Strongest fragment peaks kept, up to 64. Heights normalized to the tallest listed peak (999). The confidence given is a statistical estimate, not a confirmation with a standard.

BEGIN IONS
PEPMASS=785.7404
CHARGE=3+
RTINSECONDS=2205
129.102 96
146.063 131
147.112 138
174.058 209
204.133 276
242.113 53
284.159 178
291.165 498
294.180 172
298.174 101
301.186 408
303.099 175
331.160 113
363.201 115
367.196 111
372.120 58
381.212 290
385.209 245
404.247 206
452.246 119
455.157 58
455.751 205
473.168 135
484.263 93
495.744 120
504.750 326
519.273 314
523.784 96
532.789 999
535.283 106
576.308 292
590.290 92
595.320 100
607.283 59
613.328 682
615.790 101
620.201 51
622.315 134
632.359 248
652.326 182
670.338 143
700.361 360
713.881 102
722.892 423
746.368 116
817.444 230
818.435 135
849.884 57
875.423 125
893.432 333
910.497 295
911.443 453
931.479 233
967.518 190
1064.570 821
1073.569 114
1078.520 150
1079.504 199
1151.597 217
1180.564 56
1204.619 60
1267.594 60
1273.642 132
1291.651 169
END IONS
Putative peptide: SPVTPSTPGSPPVSPGPLSPGGTPGK
Certainty: 0.99
Chemical formula: C104H167N27O35 | Theoretical neutral mass: 2354.2118 Da | Matched intensity: 65% | Bonds covered: 13 of 25 | Species: Homo sapiens
Fragment annotation: 129.102: y1-18, 147.112: y1, 204.133: y2, 242.113: PGS internal, 284.159: b3, 294.180: PPV internal, 298.174: PVT internal, 301.186: y3, 367.196: b4-18, 381.212: SPPV internal, 385.209: b4, 452.246: PGPLS internal, 455.751: y10^2, 484.263: y11^2, 523.784: y12-18^2, 532.789: y12^2, 535.283: PGSPPV internal, 576.308: y13^2, 595.320: y7-18, 613.328: y7, 652.326: b7-18, 670.338: b7, 700.361: y8, 713.881: y16-18^2, 722.892: y16^2, 893.432: b10-18, 910.497: y10, 911.443: b10, 967.518: y11, 1064.570: y12, 1151.597: y13, 1204.619: b13, 1273.642: b14-18, 1291.651: b14

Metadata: The biological material was derived from Homo sapiens. Fragmentation mode: HCD.